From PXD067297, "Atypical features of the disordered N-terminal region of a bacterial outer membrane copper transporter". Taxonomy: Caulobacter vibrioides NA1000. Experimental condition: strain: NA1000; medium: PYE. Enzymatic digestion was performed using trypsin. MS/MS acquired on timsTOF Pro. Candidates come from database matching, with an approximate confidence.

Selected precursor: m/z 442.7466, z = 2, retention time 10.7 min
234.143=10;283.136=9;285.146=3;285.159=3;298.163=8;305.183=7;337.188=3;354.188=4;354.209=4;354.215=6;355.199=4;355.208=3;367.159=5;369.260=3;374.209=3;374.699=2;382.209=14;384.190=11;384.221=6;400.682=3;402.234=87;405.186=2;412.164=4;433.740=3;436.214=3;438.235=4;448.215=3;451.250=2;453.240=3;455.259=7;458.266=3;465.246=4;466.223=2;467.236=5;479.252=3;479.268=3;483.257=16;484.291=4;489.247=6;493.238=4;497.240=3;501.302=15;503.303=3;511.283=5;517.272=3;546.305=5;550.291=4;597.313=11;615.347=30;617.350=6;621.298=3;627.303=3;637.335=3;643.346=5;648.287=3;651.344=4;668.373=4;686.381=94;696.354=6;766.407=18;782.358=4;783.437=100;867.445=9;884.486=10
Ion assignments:
y2 +SK: 234.143
y3 +A: 305.183
y4 +P: 402.234
y5 +V: 501.302
y6 +N: 615.347
y7 +A: 686.381
y8 +P: 783.437
b4: 384.190
b5 +V: 483.257
b7 +PA: 651.344
y4-H2O: 384.221
y7-H2O: 668.373
y8-NH3: 766.407
b4-NH3: 367.159
b5-H2O: 465.246
b5-NH3: 466.223
a5: 455.259
p-H2O++: 433.740
p: 884.486
int VPAS: 355.199
int PANV: 382.209
Ranking:
1. TPANVPASK [99%]
Elemental formula: C38H65N11O13 | Mass error: +2.6 ppm | Matched intensity: 72% | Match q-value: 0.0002 | Source protein: Phosphogluconate dehydratase (edd, A0A0H3CB86) | Location: 568-576 | Species: Caulobacter vibrioides | Order taken from the database: S8-K9